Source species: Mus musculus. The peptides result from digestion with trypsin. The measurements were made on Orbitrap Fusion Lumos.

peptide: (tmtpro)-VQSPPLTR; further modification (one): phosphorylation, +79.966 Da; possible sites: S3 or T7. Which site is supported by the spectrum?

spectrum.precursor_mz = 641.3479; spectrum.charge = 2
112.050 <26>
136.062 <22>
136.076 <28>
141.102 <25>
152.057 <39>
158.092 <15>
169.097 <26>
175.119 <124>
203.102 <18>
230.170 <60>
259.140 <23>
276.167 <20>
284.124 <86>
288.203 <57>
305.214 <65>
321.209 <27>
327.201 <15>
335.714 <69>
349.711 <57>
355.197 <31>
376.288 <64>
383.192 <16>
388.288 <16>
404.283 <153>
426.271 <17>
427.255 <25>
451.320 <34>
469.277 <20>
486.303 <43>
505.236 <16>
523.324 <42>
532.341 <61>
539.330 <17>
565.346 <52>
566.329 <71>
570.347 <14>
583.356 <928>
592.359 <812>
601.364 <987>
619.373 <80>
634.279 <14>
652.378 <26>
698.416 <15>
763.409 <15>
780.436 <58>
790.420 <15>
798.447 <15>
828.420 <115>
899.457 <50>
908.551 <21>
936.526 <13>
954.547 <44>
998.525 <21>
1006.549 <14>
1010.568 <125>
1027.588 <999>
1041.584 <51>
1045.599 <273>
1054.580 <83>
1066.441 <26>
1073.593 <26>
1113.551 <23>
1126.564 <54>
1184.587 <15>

Ion evidence (y2 at 276.167, y4 at 486.303 and y5 at 583.356) fits S3, not T7. The modification resides on S3; written in full, (tmtpro)-VQS(ph)PPLTR.

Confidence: secure, 99%
Peak annotations: y1 at 175.119; y2 at 276.167; y4 at 486.303; y5 at 583.356; b1 at 404.283; b2 at 532.341; y1-NH3 at 158.092; y2-NH3 at 259.140; y4-NH3 at 469.277; y5-H2O at 565.346; y5-NH3 at 566.329; y6-H3PO4 at 652.378; y7-H3PO4 at 780.436; b3-H3PO4 at 601.364; b4-H3PO4 at 698.416; b6-H3PO4 at 908.551; a1 at 376.288; parent-H3PO4^2+ at 592.359; whole tag at 305.214